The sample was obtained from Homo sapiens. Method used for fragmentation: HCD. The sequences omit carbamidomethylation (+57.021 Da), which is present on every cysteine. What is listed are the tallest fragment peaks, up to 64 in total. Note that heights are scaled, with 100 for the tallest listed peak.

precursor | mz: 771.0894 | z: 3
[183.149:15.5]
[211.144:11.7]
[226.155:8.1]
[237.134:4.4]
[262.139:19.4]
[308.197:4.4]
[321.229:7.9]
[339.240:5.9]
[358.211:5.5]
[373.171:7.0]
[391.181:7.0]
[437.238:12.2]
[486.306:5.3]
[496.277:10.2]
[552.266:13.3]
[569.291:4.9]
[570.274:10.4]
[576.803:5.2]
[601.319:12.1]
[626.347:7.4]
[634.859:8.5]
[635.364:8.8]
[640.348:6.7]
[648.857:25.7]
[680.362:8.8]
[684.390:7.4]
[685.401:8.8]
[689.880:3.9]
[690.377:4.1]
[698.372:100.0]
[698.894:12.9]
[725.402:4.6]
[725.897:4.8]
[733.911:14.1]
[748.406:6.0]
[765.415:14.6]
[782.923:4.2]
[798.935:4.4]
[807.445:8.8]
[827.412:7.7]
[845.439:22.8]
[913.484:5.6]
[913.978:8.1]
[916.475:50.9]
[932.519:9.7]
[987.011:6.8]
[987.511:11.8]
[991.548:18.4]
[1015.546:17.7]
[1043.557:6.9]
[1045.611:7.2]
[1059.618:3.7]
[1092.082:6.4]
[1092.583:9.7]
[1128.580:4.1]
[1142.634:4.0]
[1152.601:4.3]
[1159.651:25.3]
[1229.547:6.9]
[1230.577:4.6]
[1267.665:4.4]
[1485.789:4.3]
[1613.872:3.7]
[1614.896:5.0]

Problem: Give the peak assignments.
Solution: y2 +DK = 262.139, y3 +E = 391.181, y5 +PL = 601.319, y6 +P = 698.372, y7 +F = 845.439, y8 +A = 916.475, y9 +V = 1015.546, y10 +H = 1152.601, y10++ = 576.803, y12++ +LN = 690.377, y16++ = 913.484, y17++ +F = 987.011, y18++ +L = 1043.557, y19++ +P = 1092.082, b2 +KP = 226.155, b3 +L = 339.240, b4 +F = 486.306, b6 +FD = 748.406, b8 +LA = 932.519, b9 +L = 1045.611, b10 +N = 1159.651, b11++ +H = 648.857, b13++ +VA = 733.911, b14 +F = 1613.872, b14++ = 807.445, y3-H2O = 373.171, y6-H2O = 680.362, b3-H2O = 321.229, b10-NH3 = 1142.634, b11-NH3++ = 640.348, b12-NH3++ = 689.880, b13-NH3++ = 725.402, b14-NH3++ = 798.935, p-NH3+++ = 765.415, internal-PL-CO = 183.149, internal-PL = 211.144, internal-HV = 237.134, internal-PPL = 308.197, internal-PLF = 358.211, internal-PPLE = 437.238, internal-PPLED = 552.266, y16++ M+1 = 913.978, y17++ M+1 = 987.511, y19++ M+1 = 1092.583

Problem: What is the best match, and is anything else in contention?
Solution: KPLFFDLALNHVAFPPLEDK (prob. 0.99)

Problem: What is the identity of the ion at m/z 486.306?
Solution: The signal at m/z 486.306 corresponds to b4, namely the first 4 residues (KPLF), charge 1+.